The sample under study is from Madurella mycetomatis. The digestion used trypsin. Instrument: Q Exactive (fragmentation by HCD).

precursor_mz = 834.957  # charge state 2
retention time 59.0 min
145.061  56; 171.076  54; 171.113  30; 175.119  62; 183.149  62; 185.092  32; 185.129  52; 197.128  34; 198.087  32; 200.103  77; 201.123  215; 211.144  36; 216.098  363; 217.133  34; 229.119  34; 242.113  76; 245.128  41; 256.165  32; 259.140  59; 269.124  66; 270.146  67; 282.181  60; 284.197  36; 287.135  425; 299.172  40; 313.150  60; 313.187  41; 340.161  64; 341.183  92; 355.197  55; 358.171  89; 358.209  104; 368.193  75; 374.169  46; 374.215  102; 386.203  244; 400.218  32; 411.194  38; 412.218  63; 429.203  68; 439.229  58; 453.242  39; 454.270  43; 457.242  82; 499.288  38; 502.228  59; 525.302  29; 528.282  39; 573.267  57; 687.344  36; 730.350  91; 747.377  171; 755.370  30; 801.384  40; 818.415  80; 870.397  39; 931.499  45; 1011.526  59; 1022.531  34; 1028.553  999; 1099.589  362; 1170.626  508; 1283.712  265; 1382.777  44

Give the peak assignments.
y1: 175.119
y3: 374.215
y6: 747.377
y7: 818.415
y8: 931.499
y9: 1028.553
y10: 1099.589
y11: 1170.626
y12: 1283.712
y13: 1382.777
b2: 145.061
b3: 216.098
b4: 287.135
b5: 386.203
b6: 499.288
y6-NH3: 730.350
y7-NH3: 801.384
y9-NH3: 1011.526
b3-H2O: 198.087
b4-H2O: 269.124
b5-H2O: 368.193
a4: 259.140
a5: 358.209
AV internal: 171.113
PI-CO internal: 183.149
IA internal: 185.129
QA internal: 200.103
PI internal: 211.144
PF-CO internal: 217.133
PF internal: 245.128
IAA internal: 256.165
API internal: 282.181
AVI internal: 284.197
GAAV internal: 299.172
PFE internal: 374.169
PFEQ internal: 502.228
PFEQA internal: 573.267

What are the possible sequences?
SGAAVIAAPIAPFEQAR (prob. 99%)